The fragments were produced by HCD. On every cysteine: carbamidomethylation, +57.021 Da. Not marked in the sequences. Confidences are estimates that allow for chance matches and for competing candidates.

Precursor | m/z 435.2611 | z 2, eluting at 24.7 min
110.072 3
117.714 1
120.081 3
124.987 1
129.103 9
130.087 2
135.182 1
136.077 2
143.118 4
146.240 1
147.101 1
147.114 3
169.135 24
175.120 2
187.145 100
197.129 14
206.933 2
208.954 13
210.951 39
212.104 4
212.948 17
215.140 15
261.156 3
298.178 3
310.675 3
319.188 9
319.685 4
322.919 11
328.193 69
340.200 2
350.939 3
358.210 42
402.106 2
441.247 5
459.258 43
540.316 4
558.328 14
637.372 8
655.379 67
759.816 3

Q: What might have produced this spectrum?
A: TLPVTPNK
Est. probability: 0.99
Lower-ranked matches: -

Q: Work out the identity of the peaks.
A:
129.103 → y1-H2O
130.087 → y1-NH3
147.114 → y1
187.145 → a2
197.129 → b2-H2O
212.104 → internal PN
215.140 → b2
261.156 → y2
298.178 → internal PVT
319.188 → y6-H2O^2
328.193 → y6^2
340.200 → y3-H2O
358.210 → y3
441.247 → y4-H2O
459.258 → y4
540.316 → y5-H2O
558.328 → y5
637.372 → y6-H2O
655.379 → y6

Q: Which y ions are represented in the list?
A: y1, y2, y3, y4, y5 and y6.